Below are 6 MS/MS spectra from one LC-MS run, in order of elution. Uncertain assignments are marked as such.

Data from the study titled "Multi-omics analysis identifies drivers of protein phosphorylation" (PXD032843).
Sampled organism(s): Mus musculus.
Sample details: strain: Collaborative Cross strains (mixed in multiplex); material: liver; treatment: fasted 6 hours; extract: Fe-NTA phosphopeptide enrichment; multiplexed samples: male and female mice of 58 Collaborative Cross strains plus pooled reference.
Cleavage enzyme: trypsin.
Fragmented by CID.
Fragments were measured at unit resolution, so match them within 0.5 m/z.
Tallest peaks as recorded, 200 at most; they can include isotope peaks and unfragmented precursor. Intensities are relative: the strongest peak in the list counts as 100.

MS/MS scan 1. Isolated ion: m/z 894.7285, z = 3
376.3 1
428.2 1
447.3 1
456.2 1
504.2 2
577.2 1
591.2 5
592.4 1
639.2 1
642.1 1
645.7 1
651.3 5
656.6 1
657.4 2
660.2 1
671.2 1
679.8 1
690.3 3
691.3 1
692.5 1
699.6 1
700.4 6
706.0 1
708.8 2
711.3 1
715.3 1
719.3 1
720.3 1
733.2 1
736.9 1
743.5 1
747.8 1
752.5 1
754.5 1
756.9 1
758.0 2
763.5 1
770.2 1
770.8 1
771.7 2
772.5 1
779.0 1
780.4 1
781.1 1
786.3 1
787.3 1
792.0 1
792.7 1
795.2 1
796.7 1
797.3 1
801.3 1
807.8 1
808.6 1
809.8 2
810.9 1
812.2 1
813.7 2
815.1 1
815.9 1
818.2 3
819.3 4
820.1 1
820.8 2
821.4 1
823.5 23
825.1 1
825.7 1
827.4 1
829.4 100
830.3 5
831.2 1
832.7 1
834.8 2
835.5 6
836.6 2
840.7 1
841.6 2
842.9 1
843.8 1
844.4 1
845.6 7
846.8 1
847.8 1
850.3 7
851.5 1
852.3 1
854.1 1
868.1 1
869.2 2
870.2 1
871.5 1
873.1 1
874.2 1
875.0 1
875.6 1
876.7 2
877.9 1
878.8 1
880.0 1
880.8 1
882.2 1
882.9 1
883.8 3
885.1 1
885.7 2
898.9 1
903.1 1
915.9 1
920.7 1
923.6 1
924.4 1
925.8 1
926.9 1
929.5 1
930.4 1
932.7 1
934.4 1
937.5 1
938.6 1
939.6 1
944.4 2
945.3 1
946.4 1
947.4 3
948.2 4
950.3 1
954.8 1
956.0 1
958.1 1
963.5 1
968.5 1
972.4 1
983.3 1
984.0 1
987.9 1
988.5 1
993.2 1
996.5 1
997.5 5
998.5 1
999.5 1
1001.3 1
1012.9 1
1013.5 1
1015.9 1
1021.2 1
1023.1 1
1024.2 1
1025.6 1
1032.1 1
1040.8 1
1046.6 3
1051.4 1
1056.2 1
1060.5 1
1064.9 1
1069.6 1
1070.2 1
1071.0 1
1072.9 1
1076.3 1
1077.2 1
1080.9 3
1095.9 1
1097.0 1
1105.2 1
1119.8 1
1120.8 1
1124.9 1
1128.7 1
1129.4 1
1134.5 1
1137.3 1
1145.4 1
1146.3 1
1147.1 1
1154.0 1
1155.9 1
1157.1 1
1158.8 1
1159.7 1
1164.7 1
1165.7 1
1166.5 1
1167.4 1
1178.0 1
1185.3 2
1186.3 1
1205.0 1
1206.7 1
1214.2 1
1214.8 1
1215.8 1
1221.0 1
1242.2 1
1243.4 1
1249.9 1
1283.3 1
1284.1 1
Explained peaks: y4 = 591.2; y10-H3PO4²⁺ = 651.3; y5 = 690.3; y5 iso1 = 691.3; y10²⁺ = 700.4; y11-H3PO4²⁺ = 708.8; y11²⁺ = 758.0; b13-H3PO4²⁺ = 819.3; y13-H3PO4²⁺ = 820.8; b14-H3PO4²⁺ = 883.8; b7 = 944.4; b7 iso1 = 945.3; y7 = 947.4; b15-H3PO4²⁺ = 948.2; b16-H3PO4²⁺ = 997.5; b16²⁺ = 1046.6; b17-H2O²⁺ = 1080.9
Leading candidate: (tmt)-PESNSAEGS(ph)DRS(ph)EEQVSGAK(tmt) [75%]; alternatively (tmt)-PESNS(ph)AEGSDRS(ph)EEQVSGAK(tmt) [20%]
The site of the modification is ambiguous.
Measured neutral mass: 2681.164 Da

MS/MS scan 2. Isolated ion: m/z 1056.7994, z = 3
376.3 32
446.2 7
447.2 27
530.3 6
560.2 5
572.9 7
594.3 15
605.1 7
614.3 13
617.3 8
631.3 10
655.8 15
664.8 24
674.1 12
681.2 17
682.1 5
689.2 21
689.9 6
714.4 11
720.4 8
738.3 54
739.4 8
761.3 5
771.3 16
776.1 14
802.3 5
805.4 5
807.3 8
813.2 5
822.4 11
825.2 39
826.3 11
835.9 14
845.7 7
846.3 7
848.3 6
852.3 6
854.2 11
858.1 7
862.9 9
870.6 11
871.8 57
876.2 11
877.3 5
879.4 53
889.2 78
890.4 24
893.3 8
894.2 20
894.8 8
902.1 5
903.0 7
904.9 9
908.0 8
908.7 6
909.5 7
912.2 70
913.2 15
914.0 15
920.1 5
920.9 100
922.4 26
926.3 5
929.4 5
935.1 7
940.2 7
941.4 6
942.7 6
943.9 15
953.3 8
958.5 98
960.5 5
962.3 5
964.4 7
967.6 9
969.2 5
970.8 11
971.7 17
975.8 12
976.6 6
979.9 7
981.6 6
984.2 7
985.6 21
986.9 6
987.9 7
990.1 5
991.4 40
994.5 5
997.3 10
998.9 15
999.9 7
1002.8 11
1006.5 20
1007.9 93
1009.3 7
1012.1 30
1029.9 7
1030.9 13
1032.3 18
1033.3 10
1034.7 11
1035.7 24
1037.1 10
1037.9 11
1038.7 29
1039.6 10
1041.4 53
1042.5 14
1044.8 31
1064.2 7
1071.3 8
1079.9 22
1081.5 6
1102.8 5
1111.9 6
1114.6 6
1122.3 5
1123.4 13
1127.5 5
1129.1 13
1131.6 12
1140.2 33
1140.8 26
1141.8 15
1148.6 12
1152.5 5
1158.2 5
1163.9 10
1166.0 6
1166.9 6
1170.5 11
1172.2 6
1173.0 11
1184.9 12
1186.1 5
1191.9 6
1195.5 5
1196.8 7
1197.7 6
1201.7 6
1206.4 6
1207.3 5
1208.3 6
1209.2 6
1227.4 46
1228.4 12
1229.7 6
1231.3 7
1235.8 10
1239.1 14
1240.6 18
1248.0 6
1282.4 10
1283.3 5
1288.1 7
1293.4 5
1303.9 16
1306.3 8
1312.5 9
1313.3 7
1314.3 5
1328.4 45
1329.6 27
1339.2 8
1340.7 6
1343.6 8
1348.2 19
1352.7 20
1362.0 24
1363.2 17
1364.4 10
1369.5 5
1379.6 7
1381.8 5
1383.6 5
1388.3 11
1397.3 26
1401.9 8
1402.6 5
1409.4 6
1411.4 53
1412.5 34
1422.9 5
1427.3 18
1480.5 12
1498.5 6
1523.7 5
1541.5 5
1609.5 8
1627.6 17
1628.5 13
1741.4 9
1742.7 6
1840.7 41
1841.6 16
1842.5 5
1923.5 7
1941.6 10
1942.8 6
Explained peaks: y1 = 376.3; b2 = 446.2; y2 = 447.2; b3 = 560.2; y3 = 594.3; y10²⁺ = 614.3; y11²⁺ = 664.8; y4 = 681.2; y4 iso1 = 682.1; b4 = 689.2; y12²⁺ = 714.4; y5 = 738.3; y5 iso1 = 739.4; y13²⁺ = 771.3; b5 = 776.1; y6-H2O = 807.3; b13-H3PO4²⁺ = 822.4; y6 = 825.2; y6 iso1 = 826.3; y14²⁺ = 835.9; b13²⁺ or b14-H3PO4²⁺ = 871.8; y15²⁺ = 879.4; b6 = 889.2; b6 iso1 = 890.4; y7 = 912.2; y7 iso1 = 913.2; b14²⁺ = 920.9; b15-H3PO4²⁺ = 922.4; y16²⁺ = 943.9; y8 = 1041.4; y8 iso1 = 1042.5; b18-H3PO4²⁺ = 1079.9; b19-H3PO4²⁺ = 1123.4; b18²⁺ = 1129.1; y19²⁺ = 1140.2; b20-H3PO4²⁺ = 1166.9; y9 = 1170.5; b21-H3PO4²⁺ = 1195.5; y10 = 1227.4; y10 iso1 = 1228.4; b22-H3PO4²⁺ = 1239.1; y21²⁺ = 1240.6; b9 = 1282.4; b9 iso1 = 1283.3; b23-H3PO4²⁺ = 1312.5; y11 = 1328.4; y11 iso1 = 1329.6; b24-H3PO4²⁺ = 1348.2; y23²⁺ or b23²⁺ = 1362.0; b24²⁺ = 1397.3; b10 = 1411.4; b10 iso1 = 1412.5; b11-H2O = 1480.5; b11 = 1498.5; y13 = 1541.5; b12 = 1627.6; b12 iso1 = 1628.5; b13 = 1741.4; b14-H3PO4 = 1742.7; b14 = 1840.7; b14 iso1 = 1841.6; b15 = 1941.6; b15 iso1 = 1942.8
Leading candidate: (tmt)-SENESLS(ph)PEESENVTGEESSGSM(ox)AK(tmt) [90%]; alternatively (tmt)-SENES(ph)LSPEESENVTGEESSGSM(ox)AK(tmt) [5%]
The site of the modification is ambiguous.
Measured neutral mass: 3167.376 Da
Stretches of unproven order: S1-E2, S7-E9

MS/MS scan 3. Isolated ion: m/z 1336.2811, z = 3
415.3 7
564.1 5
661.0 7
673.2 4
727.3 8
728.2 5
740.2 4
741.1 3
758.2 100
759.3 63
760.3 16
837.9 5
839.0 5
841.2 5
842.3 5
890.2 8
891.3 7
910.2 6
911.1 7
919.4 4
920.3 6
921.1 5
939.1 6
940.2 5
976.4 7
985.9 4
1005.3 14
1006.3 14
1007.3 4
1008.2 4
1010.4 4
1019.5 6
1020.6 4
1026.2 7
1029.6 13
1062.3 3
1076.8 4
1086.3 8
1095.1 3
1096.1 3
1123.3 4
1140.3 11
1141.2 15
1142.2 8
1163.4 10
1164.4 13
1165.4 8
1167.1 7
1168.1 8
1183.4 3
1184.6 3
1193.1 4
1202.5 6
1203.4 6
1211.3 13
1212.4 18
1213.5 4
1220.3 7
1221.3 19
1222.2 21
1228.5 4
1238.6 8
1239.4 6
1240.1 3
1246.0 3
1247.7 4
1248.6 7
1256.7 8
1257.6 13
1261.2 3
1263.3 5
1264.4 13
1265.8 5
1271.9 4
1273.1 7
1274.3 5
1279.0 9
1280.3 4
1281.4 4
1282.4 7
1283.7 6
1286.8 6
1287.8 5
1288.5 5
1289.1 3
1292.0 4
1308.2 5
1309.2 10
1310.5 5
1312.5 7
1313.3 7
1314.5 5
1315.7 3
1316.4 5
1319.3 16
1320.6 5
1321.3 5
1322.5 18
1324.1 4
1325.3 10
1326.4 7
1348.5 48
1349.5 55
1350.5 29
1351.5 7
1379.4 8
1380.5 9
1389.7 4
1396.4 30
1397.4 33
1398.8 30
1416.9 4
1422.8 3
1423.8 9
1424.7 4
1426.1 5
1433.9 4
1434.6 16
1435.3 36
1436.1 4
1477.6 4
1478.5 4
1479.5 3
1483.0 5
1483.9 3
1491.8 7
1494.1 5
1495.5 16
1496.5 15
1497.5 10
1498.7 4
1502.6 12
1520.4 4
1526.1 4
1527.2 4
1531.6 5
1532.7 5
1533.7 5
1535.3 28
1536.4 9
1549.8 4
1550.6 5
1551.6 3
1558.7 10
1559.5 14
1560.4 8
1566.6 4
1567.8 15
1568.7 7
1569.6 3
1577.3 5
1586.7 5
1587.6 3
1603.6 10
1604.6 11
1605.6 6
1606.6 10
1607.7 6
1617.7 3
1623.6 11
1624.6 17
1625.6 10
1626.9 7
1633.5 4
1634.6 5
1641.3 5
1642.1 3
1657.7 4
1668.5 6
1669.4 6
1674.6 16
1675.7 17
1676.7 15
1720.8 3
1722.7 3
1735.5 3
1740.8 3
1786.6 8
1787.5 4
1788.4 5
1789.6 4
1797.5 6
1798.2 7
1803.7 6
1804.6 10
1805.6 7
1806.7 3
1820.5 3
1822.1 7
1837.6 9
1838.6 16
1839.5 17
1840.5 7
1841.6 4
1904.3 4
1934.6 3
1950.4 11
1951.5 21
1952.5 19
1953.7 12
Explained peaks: y4 = 564.1; b6 = 727.3; y6-H2O = 740.2; y6 = 758.2; y6 iso1 = 759.3; y7-H3PO4 = 841.2; b7 = 890.2; b8 = 1005.3; b9 = 1062.3; y9 = 1140.3; b10 = 1163.4; y10 = 1211.3; b23²⁺ = 1221.3; y11 = 1325.3; y11 iso1 = 1326.4; b12 = 1348.5; y12-NH3 = 1379.4; y12-NH3 iso1 = 1380.5; y12 = 1396.4; y13-H3PO4 = 1397.4; b27²⁺ = 1398.8; b28²⁺ = 1434.6; y13 = 1495.5; y13 iso1 = 1496.5; y30²⁺ = 1559.5; y14 = 1566.6; b15 = 1603.6; b15 iso1 = 1604.6; y15-NH3 = 1606.6; y15-NH3 iso1 = 1607.7; y15 = 1623.6; b32-H3PO4²⁺ = 1624.6; b16 = 1674.6; b16 iso1 = 1675.7; y17-H3PO4 = 1740.8; b17 = 1837.6; y17 = 1838.6; y17 iso1 = 1839.5
Leading candidate: (tmt)-GQPGSAYDGTGQPSAAYLSMSQGAVANANST(ph)PPPYER [70%]; alternatively (tmt)-GQPGSAYDGTGQPSAAYLSMSQGAVANANS(ph)TPPPYER [25%]
The site of the modification is ambiguous.
Measured neutral mass: 4005.821 Da

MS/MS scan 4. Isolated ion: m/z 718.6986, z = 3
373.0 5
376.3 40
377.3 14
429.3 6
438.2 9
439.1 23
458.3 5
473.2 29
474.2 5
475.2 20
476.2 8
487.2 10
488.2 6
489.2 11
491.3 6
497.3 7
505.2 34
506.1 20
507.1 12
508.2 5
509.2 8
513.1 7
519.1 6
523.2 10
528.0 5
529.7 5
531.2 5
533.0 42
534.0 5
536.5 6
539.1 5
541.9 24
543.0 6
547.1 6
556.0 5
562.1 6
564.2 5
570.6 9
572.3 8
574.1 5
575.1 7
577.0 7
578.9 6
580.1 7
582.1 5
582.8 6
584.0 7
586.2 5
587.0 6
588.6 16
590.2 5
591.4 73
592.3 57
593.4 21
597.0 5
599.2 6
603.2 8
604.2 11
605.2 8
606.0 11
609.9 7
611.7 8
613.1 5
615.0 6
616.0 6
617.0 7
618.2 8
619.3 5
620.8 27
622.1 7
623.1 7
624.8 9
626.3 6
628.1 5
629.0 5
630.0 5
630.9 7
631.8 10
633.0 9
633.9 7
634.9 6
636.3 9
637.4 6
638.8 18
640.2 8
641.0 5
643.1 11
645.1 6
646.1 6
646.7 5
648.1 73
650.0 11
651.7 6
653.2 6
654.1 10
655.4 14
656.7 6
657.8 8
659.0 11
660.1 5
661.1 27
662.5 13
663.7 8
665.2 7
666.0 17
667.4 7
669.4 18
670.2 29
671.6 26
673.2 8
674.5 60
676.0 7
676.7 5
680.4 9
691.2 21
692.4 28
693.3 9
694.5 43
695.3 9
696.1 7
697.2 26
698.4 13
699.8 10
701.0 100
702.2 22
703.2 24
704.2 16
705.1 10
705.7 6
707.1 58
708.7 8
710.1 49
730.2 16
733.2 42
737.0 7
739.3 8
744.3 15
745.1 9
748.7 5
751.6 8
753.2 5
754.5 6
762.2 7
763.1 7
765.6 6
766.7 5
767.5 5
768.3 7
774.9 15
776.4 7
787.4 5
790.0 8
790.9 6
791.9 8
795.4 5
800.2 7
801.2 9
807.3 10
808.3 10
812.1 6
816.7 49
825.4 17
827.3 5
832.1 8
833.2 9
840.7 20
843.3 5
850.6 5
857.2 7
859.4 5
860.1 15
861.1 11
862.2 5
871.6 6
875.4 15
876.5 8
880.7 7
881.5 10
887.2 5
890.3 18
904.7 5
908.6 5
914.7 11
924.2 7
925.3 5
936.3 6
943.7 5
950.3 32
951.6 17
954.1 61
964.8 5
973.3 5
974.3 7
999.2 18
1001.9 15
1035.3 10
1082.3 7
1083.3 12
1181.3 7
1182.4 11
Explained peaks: y1 = 376.3; y1 iso1 = 377.3; y2 = 505.2; b8-H2O²⁺ = 533.0; b8²⁺ = 541.9; y8²⁺ = 572.3; b9²⁺ = 591.4; b10²⁺ = 648.1; b4 = 680.4; b12-H3PO4²⁺ = 733.2; y6-H3PO4 = 875.4; y6-H3PO4 iso1 = 876.5
Leading candidate: (tmt)-EFSSPFSAVIS(ph)TSEK(tmt) [65%]; alternatively (tmt)-EFSSPFSAVIST(ph)SEK(tmt) [20%]
The site of the modification is ambiguous.
Measured neutral mass: 2153.074 Da

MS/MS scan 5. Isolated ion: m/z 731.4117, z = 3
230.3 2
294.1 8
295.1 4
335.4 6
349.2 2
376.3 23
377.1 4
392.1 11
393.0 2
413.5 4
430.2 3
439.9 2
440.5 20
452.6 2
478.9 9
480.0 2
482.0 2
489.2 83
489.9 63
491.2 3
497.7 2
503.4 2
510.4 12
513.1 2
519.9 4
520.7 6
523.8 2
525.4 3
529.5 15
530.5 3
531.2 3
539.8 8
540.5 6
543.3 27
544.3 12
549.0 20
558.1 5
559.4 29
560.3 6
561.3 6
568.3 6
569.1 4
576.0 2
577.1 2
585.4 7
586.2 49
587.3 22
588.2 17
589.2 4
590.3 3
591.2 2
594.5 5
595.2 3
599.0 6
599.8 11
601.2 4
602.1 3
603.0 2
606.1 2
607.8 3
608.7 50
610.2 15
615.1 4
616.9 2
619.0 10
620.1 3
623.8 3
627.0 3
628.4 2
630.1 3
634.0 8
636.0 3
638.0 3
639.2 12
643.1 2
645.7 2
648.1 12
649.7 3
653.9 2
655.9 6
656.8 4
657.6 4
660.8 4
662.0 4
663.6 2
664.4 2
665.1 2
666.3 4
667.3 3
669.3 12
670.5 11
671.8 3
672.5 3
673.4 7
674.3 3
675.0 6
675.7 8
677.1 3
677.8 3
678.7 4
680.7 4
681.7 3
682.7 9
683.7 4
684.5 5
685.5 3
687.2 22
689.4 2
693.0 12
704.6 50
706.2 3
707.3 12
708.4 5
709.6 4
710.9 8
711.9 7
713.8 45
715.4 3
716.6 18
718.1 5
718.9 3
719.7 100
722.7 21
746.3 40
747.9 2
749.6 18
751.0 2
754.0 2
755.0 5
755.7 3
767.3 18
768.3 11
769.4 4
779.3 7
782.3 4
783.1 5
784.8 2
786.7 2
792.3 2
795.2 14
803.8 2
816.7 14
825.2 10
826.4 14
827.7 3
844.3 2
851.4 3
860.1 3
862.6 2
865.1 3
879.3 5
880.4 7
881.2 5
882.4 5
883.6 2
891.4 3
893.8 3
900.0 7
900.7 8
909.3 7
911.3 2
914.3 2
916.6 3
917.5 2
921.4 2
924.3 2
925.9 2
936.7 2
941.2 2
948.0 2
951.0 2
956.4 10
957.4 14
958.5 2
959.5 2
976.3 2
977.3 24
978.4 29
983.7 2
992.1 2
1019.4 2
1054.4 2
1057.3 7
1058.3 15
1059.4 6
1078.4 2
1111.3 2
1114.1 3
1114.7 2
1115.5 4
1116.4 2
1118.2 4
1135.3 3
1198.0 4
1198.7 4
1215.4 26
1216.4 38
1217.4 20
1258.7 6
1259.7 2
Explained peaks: y1 = 376.3; y1 iso1 = 377.1; b2 = 430.2; y2 = 489.2; b8²⁺ = 529.5; b3 = 543.3; b3 iso1 = 544.3; y8-H2O²⁺ = 559.4; y3 = 586.2; y3 iso1 = 587.3; b10²⁺ = 608.7; y9²⁺ = 619.0; y4-H3PO4 or a5 = 669.3; b12-H2O²⁺ = 704.6; b12²⁺ = 713.8; y4 = 767.3; y4 iso1 = 768.3; y13²⁺ or b6 = 825.2; y5 = 880.4; y5 iso1 = 881.2; b7 = 956.4; y6 = 977.3; y7 = 1078.4; b10 = 1215.4
Leading candidate: (tmt)-ISLPGQMTGTPIT(ph)PLK(tmt) [99%]
Measured neutral mass: 2191.213 Da
Stretches of unproven order: I1-S2, P4-M7

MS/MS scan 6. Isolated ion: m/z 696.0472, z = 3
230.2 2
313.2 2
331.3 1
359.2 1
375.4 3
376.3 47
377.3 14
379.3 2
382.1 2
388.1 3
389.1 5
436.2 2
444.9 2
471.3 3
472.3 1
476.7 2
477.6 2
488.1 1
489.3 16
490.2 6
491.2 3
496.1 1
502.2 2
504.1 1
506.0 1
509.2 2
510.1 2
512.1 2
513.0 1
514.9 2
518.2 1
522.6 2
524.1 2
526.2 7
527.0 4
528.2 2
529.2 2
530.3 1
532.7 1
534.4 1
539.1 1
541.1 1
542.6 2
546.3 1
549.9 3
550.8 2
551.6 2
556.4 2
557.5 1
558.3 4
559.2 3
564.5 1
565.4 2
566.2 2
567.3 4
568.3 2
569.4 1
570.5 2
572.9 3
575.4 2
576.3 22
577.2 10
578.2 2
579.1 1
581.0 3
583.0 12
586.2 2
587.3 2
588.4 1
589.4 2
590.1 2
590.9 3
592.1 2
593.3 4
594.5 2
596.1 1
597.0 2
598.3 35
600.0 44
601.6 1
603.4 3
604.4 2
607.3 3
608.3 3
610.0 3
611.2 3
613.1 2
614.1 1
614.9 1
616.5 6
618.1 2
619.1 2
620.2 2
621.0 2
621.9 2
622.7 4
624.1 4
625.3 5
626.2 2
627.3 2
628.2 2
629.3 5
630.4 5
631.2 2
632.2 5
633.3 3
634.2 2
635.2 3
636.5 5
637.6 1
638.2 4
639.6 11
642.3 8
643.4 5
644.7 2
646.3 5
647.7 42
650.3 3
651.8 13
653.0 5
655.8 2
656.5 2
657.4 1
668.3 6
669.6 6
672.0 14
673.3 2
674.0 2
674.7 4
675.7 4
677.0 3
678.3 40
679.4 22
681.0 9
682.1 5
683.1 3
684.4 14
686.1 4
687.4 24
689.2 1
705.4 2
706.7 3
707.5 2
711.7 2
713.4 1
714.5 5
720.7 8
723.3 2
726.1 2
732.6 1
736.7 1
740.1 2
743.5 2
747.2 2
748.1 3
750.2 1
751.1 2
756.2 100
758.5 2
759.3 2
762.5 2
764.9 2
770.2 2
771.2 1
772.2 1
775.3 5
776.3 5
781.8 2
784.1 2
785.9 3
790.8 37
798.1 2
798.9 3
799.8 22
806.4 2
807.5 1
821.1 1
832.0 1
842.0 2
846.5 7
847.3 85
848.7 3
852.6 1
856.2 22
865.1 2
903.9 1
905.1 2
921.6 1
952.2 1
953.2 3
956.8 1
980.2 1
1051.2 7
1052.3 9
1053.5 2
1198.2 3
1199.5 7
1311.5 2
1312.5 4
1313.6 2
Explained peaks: y1 = 376.3; y1 iso1 = 377.3; y2 = 489.3; y2 iso1 = 490.2; y3 = 576.3; y3 iso1 = 577.2; b8²⁺ = 600.0; y4 or b9-H2O²⁺ = 647.7; y10²⁺ = 681.0; b10²⁺ = 720.7; b11²⁺ = 756.2; b12²⁺ = 799.8; b13-H2O²⁺ = 847.3; b13²⁺ = 856.2; b9 = 1311.5
Leading candidate: (tmt)-T(ph)ISDPEVFLQASLK(tmt) [50%]; alternatively (tmt)-TIS(ph)DPEVFLQASLK(tmt) [50%]
The site of the modification is ambiguous.
Measured neutral mass: 2085.120 Da